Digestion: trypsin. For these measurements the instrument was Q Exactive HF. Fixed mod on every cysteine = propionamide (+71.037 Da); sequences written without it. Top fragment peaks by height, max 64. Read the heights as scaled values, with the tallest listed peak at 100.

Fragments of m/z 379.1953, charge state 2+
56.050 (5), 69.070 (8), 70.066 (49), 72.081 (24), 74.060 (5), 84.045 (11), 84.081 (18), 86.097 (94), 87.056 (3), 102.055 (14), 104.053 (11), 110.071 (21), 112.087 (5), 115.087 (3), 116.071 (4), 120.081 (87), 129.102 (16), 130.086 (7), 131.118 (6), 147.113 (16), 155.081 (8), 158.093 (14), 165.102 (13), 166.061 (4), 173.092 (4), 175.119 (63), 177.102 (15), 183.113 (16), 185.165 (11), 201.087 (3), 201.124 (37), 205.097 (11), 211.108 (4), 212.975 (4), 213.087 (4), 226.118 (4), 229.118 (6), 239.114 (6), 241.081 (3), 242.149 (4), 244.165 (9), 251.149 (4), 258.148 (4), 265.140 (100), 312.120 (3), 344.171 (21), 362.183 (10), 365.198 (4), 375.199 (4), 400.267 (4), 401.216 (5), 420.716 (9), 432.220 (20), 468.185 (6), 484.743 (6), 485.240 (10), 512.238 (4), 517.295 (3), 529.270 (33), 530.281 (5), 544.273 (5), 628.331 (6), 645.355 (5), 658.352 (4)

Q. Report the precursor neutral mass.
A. (m/z − 1.00728) × 2 = 756.376 Da.

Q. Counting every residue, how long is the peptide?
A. Residue count: 7.

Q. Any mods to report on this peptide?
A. The answer is no.

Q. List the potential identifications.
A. EVPGAER - 98%

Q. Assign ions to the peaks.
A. y5++ at 265.140; y1 at 175.119; imm. P at 70.066; a2 at 201.124; y5 at 529.270; imm. V at 72.081; y4 at 432.220; y1-NH3 at 158.093; a1 at 102.055; imm. E-H2O at 84.045; int PG at 155.081; b2 at 229.118; imm. R-NH3 at 112.087; int AE-CO at 173.092; b2-H2O at 211.108; int PGA at 226.118; y3 at 375.199; int AE at 201.087